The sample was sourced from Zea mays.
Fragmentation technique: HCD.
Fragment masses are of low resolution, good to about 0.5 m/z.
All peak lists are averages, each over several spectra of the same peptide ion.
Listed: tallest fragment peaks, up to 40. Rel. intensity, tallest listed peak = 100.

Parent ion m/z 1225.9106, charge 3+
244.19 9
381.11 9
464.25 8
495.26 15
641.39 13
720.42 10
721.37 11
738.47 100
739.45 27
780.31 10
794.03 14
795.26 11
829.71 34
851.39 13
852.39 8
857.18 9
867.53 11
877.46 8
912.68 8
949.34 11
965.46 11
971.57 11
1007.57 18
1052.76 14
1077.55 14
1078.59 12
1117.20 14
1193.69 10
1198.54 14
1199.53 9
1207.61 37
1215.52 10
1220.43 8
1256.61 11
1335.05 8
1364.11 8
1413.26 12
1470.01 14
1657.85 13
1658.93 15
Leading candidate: APGETC[Carbamidomethyl]HIVIDHGGN[Deamidated]VPYWEGQSYGVIPPGENPK
Match confidence: toss-up
Alternatives: APGETC[Carbamidomethyl]HIVIDHGGNVPYWEGQ[Deamidated]SYGVIPPGENPK (toss-up)
Too few site-determining ions to place the modification firmly.
Interpreted peaks (first sequence):
244.19 9 y2
381.11 9 ?
464.25 8 ?
495.26 15 ?
641.39 13 y6
720.42 10 y7-H2O
721.37 11 y7-NH3
738.47 100 y7
739.45 27 y7 isotope
780.31 10 b15++
794.03 14 ?
795.26 11 ?
829.71 34 b16++
851.39 13 y8
852.39 8 y8 isotope
857.18 9 ?
867.53 11 ?
877.46 8 ?
912.68 8 ?
949.34 11 ?
965.46 11 b9
971.57 11 ?
1007.57 18 y10
1052.76 14 ?
1077.55 14 ?
1078.59 12 ?
1117.20 14 ?
1193.69 10 b11
1198.54 14 ?
1199.53 9 ?
1207.61 37 ?
1215.52 10 ?
1220.43 8 ?
1256.61 11 ?
1335.05 8 b24++
1364.11 8 ?
1413.26 12 b26++
1470.01 14 b27++
1657.85 13 ?
1658.93 15 b16